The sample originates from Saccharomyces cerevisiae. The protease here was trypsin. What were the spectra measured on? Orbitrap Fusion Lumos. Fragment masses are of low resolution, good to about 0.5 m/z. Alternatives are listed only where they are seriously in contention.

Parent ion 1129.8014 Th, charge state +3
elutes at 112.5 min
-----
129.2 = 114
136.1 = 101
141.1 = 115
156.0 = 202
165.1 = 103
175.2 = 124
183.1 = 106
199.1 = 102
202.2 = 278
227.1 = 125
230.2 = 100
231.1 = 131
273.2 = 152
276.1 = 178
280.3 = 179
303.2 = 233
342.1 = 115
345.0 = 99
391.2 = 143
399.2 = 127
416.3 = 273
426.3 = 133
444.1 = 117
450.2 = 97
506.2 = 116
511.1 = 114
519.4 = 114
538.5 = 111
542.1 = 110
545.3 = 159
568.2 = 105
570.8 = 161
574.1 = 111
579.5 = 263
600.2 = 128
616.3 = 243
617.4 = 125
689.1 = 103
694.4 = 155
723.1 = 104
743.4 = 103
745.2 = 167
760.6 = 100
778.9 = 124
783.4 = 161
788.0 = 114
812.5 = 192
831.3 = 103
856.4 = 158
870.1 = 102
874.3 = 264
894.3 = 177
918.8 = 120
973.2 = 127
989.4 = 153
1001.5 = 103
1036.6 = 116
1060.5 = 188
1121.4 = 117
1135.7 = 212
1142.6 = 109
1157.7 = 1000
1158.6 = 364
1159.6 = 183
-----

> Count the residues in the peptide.
29 residues long.

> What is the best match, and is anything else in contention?
FQDDEQNAGEDDNDIM(ox)S(ph)PLPADEEAELQR
Posterior probability: 99%

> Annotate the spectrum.
y10: 1157.7
y10 iso1: 1158.6
y3: 416.3
y7: 874.3
y10++: 579.5
y5: 616.3
y2: 303.2
y9: 1060.5
b2: 276.1
y4: 545.3
y7-H2O: 856.4
y8: 989.4
y4++: 273.2
b3: 391.2
y3-NH3: 399.2
y5 iso1: 617.4
y1: 175.2
b4: 506.2

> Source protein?
DNA replication licensing factor MCM3 (MCM3, P24279), residues 808 to 836.

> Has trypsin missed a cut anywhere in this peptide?
There are none.

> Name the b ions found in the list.
b2, b3 and b4.

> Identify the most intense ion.
Ion y10 is the peak at m/z 1157.7: the last 10 residues (PADEEAELQR), charge 1+.